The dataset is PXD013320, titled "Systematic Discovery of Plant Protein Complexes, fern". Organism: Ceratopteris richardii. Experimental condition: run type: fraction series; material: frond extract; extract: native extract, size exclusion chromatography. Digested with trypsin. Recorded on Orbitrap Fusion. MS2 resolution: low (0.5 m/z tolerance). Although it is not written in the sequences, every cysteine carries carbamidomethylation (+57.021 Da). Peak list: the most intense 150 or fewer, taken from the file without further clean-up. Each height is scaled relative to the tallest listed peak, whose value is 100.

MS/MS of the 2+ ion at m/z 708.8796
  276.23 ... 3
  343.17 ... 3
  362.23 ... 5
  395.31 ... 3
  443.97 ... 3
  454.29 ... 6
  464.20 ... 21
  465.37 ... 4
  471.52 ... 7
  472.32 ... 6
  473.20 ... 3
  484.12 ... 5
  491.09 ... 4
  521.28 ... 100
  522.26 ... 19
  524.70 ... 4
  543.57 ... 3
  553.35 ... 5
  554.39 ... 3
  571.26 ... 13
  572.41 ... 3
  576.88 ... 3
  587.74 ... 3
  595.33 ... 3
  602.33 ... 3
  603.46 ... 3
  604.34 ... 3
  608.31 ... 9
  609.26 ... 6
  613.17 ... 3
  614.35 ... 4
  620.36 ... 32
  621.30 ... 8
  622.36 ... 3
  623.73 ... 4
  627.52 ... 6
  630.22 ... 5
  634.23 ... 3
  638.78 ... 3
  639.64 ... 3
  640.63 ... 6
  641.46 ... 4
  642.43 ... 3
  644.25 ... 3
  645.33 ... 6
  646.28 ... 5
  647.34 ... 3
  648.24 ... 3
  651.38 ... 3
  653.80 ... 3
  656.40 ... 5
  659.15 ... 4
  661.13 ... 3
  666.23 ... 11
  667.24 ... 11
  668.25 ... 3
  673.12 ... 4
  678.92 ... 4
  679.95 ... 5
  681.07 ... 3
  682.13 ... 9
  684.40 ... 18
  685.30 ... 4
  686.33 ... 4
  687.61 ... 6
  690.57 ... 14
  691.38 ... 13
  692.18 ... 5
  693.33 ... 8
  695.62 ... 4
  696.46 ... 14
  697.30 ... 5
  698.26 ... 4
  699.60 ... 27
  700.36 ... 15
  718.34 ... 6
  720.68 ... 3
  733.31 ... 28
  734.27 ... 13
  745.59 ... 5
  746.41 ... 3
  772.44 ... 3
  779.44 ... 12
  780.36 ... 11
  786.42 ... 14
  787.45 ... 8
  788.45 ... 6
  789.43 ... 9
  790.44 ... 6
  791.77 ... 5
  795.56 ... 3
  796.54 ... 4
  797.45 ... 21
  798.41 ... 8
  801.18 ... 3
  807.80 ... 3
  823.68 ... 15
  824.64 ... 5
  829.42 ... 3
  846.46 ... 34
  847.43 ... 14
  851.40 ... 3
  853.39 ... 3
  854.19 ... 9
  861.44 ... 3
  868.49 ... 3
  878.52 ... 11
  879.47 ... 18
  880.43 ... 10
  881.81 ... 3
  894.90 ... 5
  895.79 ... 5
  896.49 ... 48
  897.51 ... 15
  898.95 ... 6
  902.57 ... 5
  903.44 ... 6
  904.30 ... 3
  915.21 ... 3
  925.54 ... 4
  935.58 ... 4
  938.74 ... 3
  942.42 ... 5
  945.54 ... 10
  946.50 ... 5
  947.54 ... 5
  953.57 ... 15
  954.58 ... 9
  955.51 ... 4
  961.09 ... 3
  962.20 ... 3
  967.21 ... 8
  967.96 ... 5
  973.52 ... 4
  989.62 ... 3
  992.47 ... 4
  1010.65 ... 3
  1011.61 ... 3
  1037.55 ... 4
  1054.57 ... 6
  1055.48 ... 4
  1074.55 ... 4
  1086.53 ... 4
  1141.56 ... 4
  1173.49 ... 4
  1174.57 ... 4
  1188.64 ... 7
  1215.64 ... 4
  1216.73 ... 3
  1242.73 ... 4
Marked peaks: 276.23: y2 +TR; 464.20: y4 +GM; 521.28: y5 +G; 620.36: y6 +V; 733.31: y7 +L; 846.46: y8 +L; 945.54: y9 +V; 1074.55: y10 +E; 1188.64: y11 +N; 343.17: b3 +EVN; 571.26: b5 +EV; 684.40: b6 +L; 797.45: b7 +L; 896.49: b8 +V; 953.57: b9 +G; 1141.56: b11 +GM; 1242.73: b12 +T; 602.33: y6-18; 829.42: y8-17; 454.29: b4-18; 553.35: b5-18; 779.44: b7-18; 878.52: b8-18; 879.47: b8-17; 465.37: y4+i; 522.26: y5+i; 572.41: b5+i; 621.30: y6+i; 685.30: b6+i; 734.27: y7+i; 798.41: b7+i; 847.43: y8+i; 880.43: b8-17+i; 897.51: b8+i; 946.50: y9+i; 954.58: b9+i
Candidate peptides:
* EVNEVLLVGGMTR, highly likely
* DVQEVLLVGGMTR, less likely
Formula: C60H105N17O20S; Monoisotopic mass: 1415.7442 Da; Intensity explained: 48%; Taxon: Ceratopteris richardii; Measured neutral mass: 1415.745 Da